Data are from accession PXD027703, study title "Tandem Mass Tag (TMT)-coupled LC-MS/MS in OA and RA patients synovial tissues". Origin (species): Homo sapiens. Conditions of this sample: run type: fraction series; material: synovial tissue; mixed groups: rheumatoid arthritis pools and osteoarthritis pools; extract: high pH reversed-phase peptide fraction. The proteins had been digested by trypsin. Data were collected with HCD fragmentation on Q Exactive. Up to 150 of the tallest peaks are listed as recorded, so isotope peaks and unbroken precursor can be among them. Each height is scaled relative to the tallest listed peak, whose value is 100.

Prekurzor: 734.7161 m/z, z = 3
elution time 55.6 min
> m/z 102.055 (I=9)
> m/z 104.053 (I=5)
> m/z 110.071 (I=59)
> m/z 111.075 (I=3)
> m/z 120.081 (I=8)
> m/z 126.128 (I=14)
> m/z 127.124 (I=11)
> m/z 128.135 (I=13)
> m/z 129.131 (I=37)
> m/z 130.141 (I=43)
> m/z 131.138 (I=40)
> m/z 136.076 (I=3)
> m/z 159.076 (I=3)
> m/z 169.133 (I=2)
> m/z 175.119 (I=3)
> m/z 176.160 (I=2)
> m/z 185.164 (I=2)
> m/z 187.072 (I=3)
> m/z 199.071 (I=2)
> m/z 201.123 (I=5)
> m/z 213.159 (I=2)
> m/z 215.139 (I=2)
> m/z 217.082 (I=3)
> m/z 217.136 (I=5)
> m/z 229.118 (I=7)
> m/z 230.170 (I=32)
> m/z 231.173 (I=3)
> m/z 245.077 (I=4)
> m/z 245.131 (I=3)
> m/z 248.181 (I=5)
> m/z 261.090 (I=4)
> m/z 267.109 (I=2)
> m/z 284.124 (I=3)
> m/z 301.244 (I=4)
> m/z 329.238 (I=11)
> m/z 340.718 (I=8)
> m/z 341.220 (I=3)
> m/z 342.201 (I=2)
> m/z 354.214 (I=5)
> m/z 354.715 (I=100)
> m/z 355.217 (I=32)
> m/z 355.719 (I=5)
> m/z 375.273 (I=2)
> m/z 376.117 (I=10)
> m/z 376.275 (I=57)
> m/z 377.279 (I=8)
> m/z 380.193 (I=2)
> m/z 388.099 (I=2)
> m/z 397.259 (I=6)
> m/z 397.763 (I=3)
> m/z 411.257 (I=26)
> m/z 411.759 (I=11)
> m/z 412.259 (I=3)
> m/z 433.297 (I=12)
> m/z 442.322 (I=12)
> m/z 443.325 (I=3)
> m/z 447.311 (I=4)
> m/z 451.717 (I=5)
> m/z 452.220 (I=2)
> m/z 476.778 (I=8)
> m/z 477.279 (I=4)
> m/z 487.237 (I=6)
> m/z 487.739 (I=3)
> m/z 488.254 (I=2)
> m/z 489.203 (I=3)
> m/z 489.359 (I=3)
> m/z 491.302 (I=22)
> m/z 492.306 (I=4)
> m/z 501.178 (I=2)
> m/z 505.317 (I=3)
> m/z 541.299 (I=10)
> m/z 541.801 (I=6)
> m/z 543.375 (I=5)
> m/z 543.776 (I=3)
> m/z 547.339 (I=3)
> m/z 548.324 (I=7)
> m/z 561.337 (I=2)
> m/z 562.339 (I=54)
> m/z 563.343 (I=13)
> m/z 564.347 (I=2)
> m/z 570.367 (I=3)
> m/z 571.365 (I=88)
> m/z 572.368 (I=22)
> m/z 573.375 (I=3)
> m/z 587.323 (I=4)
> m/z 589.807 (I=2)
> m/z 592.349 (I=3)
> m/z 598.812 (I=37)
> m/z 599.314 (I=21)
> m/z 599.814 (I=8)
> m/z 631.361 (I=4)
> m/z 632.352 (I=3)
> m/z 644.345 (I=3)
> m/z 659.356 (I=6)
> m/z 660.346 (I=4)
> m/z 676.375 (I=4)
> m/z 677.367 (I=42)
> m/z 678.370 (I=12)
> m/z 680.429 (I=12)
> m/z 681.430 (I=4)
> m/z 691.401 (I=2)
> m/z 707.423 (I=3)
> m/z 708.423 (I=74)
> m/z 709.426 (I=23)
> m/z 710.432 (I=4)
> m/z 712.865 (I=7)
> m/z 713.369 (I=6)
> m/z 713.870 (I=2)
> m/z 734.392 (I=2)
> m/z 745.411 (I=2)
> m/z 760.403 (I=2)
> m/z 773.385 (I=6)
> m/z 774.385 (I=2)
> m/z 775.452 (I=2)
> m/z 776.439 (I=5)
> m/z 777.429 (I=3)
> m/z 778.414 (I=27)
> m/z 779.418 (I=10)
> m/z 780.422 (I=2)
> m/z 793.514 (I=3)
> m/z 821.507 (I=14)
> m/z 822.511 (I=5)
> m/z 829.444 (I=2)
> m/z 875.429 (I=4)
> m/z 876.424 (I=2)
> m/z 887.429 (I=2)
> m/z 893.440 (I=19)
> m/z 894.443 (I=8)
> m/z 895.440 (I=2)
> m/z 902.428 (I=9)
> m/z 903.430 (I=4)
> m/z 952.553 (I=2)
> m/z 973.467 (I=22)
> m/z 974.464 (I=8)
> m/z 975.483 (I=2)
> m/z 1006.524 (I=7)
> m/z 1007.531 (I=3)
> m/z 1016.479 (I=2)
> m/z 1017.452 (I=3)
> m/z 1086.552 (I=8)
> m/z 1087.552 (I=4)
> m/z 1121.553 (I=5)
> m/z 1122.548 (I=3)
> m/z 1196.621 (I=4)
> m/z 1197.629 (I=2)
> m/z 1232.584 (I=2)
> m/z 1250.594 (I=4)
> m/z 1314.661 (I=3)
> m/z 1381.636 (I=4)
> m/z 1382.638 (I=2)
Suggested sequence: (tmt)-VIEHIMEDLDTN(deam)ADK(tmt)
Conf.: 99%
Other candidates: nothing close
Chemical formula: C89[13C]8H158N20[15N]2O33S | Monoisotopic mass: 2201.1291 Da | Cleavages seen: 14 of 14 | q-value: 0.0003 | Protein: Protein S100-A9 (S100A9, P06702) | Residues: 58-72 | Protein's organism: Homo sapiens
Labelled peaks: 102.06 [immonium E], 104.05 [immonium M], 110.07 [immonium H], 111.08 [immonium H isotope], 126.13 [tag reporter], 127.12 [tag reporter], 128.14 [tag reporter], 129.13 [tag reporter], 130.14 [tag reporter], 131.14 [tag reporter], 159.08 [int N(deam)A-CO], 187.07 [int N(deam)A], 199.07 [int DT-H2O], 201.12 [int DL-CO], 217.08 [int DT], 217.14 [int IM-CO], 229.12 [int DL], 230.17 [tag ion], 231.17 [tag ion isotope], 245.08 [int ED], 245.13 [int IM], 261.09 [int ME], 267.11 [int EH], 301.24 [a1], 329.24 [b1], 354.72 [b4++], 355.22 [b4++ isotope], 355.72 [b4++ 2nd isotope], 376.12 [int MED], 376.28 [y1], 377.28 [y1 isotope], 380.19 [int IEH], 411.26 [b5++], 411.76 [b5++ isotope], 412.26 [b5++ 2nd isotope], 442.32 [b2], 443.33 [b2 isotope], 476.78 [b6++], 477.28 [b6++ isotope], 489.20 [int IMED], 491.30 [y2], 492.31 [y2 isotope], 541.30 [b7++], 541.80 [b7++ isotope], 543.38 [a3], 562.34 [y3], 563.34 [y3 isotope], 564.35 [y3 2nd isotope], 571.37 [b3], 572.37 [b3 isotope], 573.38 [b3 2nd isotope], 589.81 [b8-H2O++], 598.81 [b8++], 599.31 [b8++ isotope], 599.81 [b8++ 2nd isotope], 659.36 [y4-H2O], 677.37 [y4], 678.37 [y4 isotope], 680.43 [a4], 681.43 [a4 isotope], 708.42 [b4], 709.43 [b4 isotope], 710.43 [b4 2nd isotope], 712.87 [b10++], 713.37 [b10++ isotope], 713.87 [b10++ 2nd isotope], 760.40 [y5-H2O], 778.41 [y5], 779.42 [y5 isotope], 780.42 [y5 2nd isotope], 793.51 [a5], 821.51 [b5], 822.51 [b5 isotope], 875.43 [y6-H2O], 893.44 [y6], 894.44 [y6 isotope], 895.44 [y6 2nd isotope], 952.55 [b6], 1006.52 [y7], 1007.53 [y7 isotope], 1121.55 [y8], 1122.55 [y8 isotope], 1196.62 [b8], 1197.63 [b8 isotope], 1232.58 [y9-H2O], 1250.59 [y9], 1381.64 [y10], 1382.64 [y10 isotope]